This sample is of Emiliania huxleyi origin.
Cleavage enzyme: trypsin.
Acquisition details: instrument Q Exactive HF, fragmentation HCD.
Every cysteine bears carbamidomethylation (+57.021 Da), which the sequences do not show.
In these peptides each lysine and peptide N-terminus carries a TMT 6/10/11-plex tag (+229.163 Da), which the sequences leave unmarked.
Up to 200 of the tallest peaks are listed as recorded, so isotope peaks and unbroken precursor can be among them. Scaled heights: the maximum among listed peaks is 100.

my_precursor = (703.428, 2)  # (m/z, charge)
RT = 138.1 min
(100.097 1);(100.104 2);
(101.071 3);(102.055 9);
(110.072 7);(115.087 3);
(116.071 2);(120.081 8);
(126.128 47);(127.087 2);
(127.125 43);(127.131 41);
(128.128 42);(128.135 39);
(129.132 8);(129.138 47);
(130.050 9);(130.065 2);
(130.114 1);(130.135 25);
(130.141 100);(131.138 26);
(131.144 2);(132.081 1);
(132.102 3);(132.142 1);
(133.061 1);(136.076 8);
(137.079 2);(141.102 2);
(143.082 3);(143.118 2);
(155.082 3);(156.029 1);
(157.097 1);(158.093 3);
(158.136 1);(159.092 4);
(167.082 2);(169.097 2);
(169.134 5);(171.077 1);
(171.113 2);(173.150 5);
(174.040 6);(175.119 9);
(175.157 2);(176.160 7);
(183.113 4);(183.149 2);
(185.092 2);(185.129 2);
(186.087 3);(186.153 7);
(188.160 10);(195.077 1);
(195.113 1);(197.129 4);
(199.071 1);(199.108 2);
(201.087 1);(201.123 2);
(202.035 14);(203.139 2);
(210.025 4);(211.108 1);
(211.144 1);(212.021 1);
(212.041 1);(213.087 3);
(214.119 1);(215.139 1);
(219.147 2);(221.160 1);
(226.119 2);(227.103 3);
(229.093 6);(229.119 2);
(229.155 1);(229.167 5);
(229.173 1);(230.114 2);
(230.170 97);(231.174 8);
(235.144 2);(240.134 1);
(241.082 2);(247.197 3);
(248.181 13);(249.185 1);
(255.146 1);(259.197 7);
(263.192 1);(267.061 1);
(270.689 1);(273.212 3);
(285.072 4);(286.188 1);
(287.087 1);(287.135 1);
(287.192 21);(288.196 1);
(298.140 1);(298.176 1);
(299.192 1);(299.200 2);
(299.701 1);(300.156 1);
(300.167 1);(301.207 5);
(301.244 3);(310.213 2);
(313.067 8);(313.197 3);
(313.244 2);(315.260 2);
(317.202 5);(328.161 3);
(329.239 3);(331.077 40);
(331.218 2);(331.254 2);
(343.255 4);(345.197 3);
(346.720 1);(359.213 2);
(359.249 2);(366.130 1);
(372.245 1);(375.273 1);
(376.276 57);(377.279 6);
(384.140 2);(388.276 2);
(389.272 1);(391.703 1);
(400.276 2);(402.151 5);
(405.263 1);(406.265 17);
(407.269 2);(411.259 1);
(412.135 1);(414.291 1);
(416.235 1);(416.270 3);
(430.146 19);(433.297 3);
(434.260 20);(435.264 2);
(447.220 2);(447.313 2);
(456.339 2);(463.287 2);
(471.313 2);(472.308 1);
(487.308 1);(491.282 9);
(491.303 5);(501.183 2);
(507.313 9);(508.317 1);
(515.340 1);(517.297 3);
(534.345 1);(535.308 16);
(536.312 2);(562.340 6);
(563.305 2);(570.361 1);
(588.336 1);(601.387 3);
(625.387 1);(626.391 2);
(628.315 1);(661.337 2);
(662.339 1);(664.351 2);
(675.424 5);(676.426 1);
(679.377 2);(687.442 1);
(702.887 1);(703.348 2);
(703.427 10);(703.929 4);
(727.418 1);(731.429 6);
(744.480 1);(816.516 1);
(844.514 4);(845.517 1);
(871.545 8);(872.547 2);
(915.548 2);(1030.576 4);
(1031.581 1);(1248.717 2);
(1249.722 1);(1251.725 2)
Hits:
  GFTPVLADK [0.99]
Modified residues: only the fixed ones; Chemical formula: C60[13C]8H110N12[15N]2O17; Intensity explained: 64%; Bond coverage: 7 of 8; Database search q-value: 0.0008
Interpreted peaks: 376.276: y1+, 491.303: y2+, 562.340: y3+, 675.424: y4+, 871.545: y6+, 287.192: b1+, 434.260: b2+, 535.308: b3+, 731.429: b5+, 844.514: b6+, 915.548: b7+, 1030.576: b8+, 359.249: y1-NH3+, 517.297: b3-H2O+, 259.197: a1+, 406.265: a2+, 507.313: a3+, 816.516: a6+, 703.427: prec++, 298.176: int(TPV), 300.156: int(LAD), 310.213: int(PVL), 411.259: int(TPVL), 120.081: Imm-F, 230.170: whole tag, 126.128: reporter ion, 127.125: reporter ion, 127.131: reporter ion, 128.128: reporter ion, 128.135: reporter ion, 129.132: reporter ion, 129.138: reporter ion, 130.135: reporter ion, 130.141: reporter ion, 131.138: reporter ion, 131.144: reporter ion, 231.174: whole tag M+1, 288.196: b1+ M+1, 377.279: y1+ M+1, 407.269: a2+ M+1, 435.264: b2+ M+1, 508.317: a3+ M+1, 536.312: b3+ M+1, 676.426: y4+ M+1, 703.929: prec++ M+1, 845.517: b6+ M+1, 872.547: y6+ M+1, 1031.581: b8+ M+1